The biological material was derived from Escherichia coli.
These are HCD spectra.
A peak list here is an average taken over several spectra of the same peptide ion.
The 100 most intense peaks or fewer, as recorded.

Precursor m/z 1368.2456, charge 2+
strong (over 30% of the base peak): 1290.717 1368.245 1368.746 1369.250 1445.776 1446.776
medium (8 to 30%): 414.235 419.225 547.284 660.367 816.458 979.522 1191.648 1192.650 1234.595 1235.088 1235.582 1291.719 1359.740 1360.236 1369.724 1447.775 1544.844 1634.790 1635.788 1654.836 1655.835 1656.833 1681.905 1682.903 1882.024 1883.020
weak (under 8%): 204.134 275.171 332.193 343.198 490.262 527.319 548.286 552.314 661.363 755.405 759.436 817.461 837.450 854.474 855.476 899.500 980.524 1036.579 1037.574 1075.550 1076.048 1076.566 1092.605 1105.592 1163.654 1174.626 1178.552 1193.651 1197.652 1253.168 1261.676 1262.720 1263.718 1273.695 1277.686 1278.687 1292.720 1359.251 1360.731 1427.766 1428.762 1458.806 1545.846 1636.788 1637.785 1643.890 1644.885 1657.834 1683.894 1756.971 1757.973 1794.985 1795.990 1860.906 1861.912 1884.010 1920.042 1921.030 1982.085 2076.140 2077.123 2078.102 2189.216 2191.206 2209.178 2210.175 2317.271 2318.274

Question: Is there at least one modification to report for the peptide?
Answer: None to report.

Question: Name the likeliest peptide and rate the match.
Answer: TIQALNNVSLHVPAGQIYGVIGASGAGK
Chance of being right: 0.99

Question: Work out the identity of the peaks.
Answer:
precursor++ iso1 1368.75
y16 1445.78
precursor++ 1368.25
precursor++ iso2 1369.25
y16 iso1 1446.78
b12 1290.72
y7 547.28
b12 iso1 1291.72
b11 1191.65
y8 660.37
b11 iso1 1192.65
y5 419.23
y18 1681.91
precursor-NH3++ iso1 1360.24
y10 816.46
y11 979.52
y17 1544.84
precursor-NH3++ 1359.74
y20 1882.02
y20 iso1 1883.02
y18 iso1 1682.90
y16 iso2 1447.78
b4 414.24
y17 iso1 1545.85
b8 854.47
y4 332.19
b20 iso1 2077.12
b20 2076.14
b21 2189.22
precursor-NH3++ iso2 1360.73
y6 490.26
b12 iso2 1292.72
y8 iso1 661.36
y11 iso1 980.52
b3 343.20
y7 iso1 548.29
a12 1262.72
a11 1163.65
y14 1277.69
b12-NH3 1273.70
b17 1756.97
b18 iso1 1921.03
y23 iso1 2210.18
b17 iso1 1757.97
b18 1920.04
precursor-H2O++ 1359.25
y10 iso1 817.46
y12 1092.61
b8-NH3 837.45
y19 1794.99
b23 iso1 2318.27
y2 204.13
b10-H2O 1036.58
y20 iso2 1884.01
y19 iso1 1795.99
b7 755.41
a12 iso1 1263.72
y23 2209.18
y9 759.44
b5 527.32
b11-NH3 1174.63
b11 iso2 1193.65
b8 iso1 855.48
y22-NH3 2078.10
b16 1643.89
y18 iso2 1683.89
y3 275.17
y16-H2O 1427.77
b23 2317.27
y14 iso1 1278.69
b14 1458.81
y16-H2O iso1 1428.76
b10-H2O iso1 1037.57
b16 iso1 1644.89

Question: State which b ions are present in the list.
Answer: b3, b4, b5, b7, b8, b11, b12, b14, b16, b17, b18, b20, b21 and b23.

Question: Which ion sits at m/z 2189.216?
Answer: m/z 2189.216 is assigned as b21, that is, the first 21 residues (TIQALNNVSLHVPAGQIYGVI), charge 1+.

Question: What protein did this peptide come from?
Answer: Methionine import ATP-binding protein MetN (metN, P30750), residues 17 to 44.